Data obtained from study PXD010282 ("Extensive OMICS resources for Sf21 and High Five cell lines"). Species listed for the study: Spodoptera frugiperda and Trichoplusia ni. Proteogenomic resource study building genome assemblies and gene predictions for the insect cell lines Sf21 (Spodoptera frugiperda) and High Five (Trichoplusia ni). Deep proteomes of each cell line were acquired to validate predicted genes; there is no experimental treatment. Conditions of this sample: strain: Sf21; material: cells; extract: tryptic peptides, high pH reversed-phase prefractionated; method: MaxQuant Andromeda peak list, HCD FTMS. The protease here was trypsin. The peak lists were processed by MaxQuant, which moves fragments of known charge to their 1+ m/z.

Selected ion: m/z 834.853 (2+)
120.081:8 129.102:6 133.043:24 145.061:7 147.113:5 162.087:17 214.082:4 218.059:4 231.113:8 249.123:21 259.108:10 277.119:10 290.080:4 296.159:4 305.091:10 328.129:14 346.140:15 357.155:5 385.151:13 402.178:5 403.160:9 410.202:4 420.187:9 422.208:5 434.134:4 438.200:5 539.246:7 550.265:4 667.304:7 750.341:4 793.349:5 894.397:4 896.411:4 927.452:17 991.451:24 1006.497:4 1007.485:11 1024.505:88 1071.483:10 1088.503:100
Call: EFSGC[Carbamidomethyl]PPTNEQM[Oxidation]QK
Confidence in the match: 99%
Molecular formula: C68H105N19O26S2
Calculated mass: 1667.6920 Da
Cleavages seen: 8 of 13
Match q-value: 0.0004
From protein: Eukaryotic translation initiation factor 3 subunit M (LOC118263919, A0A2H1VD71)
Neutral mass: 1667.691 Da
Fragment ions: 1088.50 = y9, 1024.51 = y9-64, 133.04 = imm. C(cam), 991.45 = y8, 249.12 = a2, 927.45 = y8-64, 346.14 = b3-18, 305.09 = int(SGC[Carbamidomethyl]), 277.12 = b2, 1071.48 = y9-17, 259.11 = b2-18, 403.16 = b4-18, 120.08 = imm. F, 667.30 = int(PPTNEQ), 539.25 = int(PPTNE), 145.06 = int(SG), 129.10 = y1-18, 793.35 = y6, 422.21 = y3, 147.11 = y1, 894.40 = y7, 218.06 = int(GC[Carbamidomethyl]), 550.27 = y4, 296.16 = int(PPT), 410.20 = int(PPTN)